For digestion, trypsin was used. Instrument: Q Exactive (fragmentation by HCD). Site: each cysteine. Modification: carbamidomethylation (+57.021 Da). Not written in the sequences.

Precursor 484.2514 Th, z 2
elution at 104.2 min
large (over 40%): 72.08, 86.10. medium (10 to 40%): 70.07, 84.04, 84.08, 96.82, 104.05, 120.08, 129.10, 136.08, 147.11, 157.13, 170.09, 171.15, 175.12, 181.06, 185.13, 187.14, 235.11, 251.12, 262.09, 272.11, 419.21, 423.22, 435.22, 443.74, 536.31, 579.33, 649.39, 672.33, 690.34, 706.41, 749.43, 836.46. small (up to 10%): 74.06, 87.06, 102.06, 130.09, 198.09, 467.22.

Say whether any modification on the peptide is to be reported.
Yes, the peptide has oxidation on M2.

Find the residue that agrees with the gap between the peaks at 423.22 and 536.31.
They sit 113.09 apart, and that matches leucine or isoleucine (L/I) (residue mass 113.08).

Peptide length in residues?
Peptide length = 8 residues.

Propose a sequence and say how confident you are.
1. NM[Oxidation]GLIFEK (99%)

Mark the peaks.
[(84.04, "Imm-E-H2O"), (84.08, "Imm-K-NH3"), (86.10, "Imm-L/I"), (87.06, "a1"), (102.06, "Imm-E"), (104.05, "Imm-M"), (120.08, "Imm-F"), (129.10, "y1-H2O"), (130.09, "y1-NH3"), (147.11, "y1"), (198.09, "b2-CH4SO"), (262.09, "b2"), (423.22, "y3"), (536.31, "y4"), (649.39, "y5"), (706.41, "y6")]

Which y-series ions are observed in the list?
y1, y3, y4, y5 and y6.